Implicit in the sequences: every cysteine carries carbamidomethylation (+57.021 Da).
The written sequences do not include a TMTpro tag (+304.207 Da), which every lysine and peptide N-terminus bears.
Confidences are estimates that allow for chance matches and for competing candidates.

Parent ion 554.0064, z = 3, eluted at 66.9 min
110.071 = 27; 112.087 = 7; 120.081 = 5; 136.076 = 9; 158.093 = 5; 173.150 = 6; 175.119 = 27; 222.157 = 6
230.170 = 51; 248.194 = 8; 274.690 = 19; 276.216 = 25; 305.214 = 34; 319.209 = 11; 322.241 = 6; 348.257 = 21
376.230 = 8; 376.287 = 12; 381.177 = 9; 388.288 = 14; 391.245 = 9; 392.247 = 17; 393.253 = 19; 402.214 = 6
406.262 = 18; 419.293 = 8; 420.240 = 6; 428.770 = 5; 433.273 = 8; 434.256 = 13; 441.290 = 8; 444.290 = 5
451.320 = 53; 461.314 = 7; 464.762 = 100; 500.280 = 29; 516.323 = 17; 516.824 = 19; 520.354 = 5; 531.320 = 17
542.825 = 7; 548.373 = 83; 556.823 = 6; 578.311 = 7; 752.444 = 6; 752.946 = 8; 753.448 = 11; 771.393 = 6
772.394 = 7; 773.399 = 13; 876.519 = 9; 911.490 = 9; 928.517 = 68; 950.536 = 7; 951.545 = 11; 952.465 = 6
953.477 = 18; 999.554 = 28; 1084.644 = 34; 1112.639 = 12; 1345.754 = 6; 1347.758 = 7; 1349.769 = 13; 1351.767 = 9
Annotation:
| m/z | ion |
|---|---|
| 451.320 | y1 |
| 548.373 | y2 |
| 274.690 | y2²⁺ |
| 461.314 | b1 |
| 928.517 | b6 |
| 464.762 | b6²⁺ |
| 999.554 | b7 |
| 500.280 | b7²⁺ |
| 1112.639 | b8 |
| 556.823 | b8²⁺ |
| 531.320 | b2-NH3 |
| 911.490 | b6-NH3 |
| 520.354 | a2 |
| 1084.644 | a8 |
| 381.177 | internal PPAD |
| 112.087 | Imm-R-NH3 |
| 305.214 | intact tag |
Proposed sequence: RSPPADAIPK (very high, 99%)
PTMs: only the fixed ones
Chemical formula: C62[13C]14H128N16[15N]4O20
Calculated monoisotopic mass: 1658.9965 Da
Share of listed intensity explained: 49%
Bonds covered: 5 of 9
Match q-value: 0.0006
Neutral mass: 1658.997 Da
Order not shown by the fragments: S2-D6

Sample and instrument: Taxonomy: Homo sapiens. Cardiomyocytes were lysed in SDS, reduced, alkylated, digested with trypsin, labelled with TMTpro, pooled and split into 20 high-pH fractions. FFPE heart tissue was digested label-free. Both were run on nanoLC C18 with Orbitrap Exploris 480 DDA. Enzyme used for proteolysis: trypsin. Which instrument and fragmentation? Orbitrap Exploris 480 and HCD.